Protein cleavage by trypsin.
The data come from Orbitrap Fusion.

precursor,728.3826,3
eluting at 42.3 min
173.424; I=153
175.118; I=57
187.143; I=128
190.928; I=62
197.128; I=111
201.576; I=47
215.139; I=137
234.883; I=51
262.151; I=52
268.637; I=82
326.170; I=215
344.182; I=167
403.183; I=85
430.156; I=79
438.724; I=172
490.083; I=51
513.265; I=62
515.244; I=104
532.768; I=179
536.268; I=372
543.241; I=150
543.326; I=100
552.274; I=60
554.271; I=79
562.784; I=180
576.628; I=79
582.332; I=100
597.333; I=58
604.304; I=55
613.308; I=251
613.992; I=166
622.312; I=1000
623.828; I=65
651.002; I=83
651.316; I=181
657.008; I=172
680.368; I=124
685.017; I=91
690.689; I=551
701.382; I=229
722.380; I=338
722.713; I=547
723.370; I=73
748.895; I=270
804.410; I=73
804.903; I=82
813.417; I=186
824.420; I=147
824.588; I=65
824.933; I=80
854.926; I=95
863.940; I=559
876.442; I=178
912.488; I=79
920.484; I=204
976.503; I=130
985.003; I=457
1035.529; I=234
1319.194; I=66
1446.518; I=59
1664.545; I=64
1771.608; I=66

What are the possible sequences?
* ITELTEHLKQNPKDHHSR 99%

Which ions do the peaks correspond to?
y_1+ at 175.118; y_2+ at 262.151; y_4+ at 536.268; y_4++ at 268.637; y_7+ at 876.442; y_7++ at 438.724; y_10++ at 623.828; y_11++ at 680.368; y_12++ at 748.895; y_13++ at 813.417; y_14++ at 863.940; y_15++ at 920.484; y_15+++ at 613.992; y_16++ at 985.003; y_16+++ at 657.008; y_17++ at 1035.529; y_17+++ at 690.689; b_2+ at 215.139; b_3+ at 344.182; b_7+ at 824.420; b_10++ at 597.333; y_13-H2O++ at 804.410; y_13-NH3++ at 804.903; y_14-H2O++ at 854.926; b_2-H2O+ at 197.128; b_3-H2O+ at 326.170; a_2+ at 187.143; p-H2O+++ at 722.380; p-NH3+++ at 722.713